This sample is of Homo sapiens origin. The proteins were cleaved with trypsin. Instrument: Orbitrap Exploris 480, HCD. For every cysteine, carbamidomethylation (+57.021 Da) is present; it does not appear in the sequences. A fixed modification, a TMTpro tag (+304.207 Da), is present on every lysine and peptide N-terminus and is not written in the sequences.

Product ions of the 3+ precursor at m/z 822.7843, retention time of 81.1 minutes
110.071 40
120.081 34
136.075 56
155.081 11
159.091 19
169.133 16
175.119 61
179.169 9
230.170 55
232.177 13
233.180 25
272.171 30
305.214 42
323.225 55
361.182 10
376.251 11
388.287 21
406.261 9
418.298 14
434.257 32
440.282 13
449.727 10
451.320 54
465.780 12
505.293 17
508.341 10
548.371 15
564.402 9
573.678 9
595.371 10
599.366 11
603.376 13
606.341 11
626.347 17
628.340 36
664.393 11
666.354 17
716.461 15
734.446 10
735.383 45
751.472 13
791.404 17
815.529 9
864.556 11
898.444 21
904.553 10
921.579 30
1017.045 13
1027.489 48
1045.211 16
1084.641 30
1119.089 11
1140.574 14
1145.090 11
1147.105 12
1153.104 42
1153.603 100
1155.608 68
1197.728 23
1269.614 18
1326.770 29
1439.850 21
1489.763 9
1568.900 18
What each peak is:
| m/z | ion |
|---|---|
| 175.119 | y1+ +R |
| 751.472 | y4+ +SKG |
| 864.556 | y5+ +I |
| 921.579 | y6+ +G |
| 1084.641 | y7+ +Y |
| 1197.728 | y8+ +L |
| 599.366 | y8++ |
| 1326.770 | y9+ +E |
| 1439.850 | y10+ +I |
| 1568.900 | y11+ +E |
| 1017.045 | y15++ |
| 434.257 | b1+ +E |
| 505.293 | b2+ +A |
| 606.341 | b3+ +T |
| 735.383 | b4+ +E |
| 898.444 | b5+ +Y |
| 1027.489 | b6+ +E |
| 1140.574 | b7+ +I |
| 1269.614 | b8+ +E |
| 734.446 | y4-NH3+ |
| 904.553 | y6-NH3+ |
| 406.261 | a1+ |
| 136.075 | immonium Y |
| 305.214 | cleaved tag |
Suggested sequence: EATEYEIELYGISKGR - high
Theoretical neutral mass: 2465.3299 Da
Mass error: +0.5 ppm
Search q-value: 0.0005
Source protein: Tenascin (TNC, P24821)
Order not shown by the fragments: S13-G15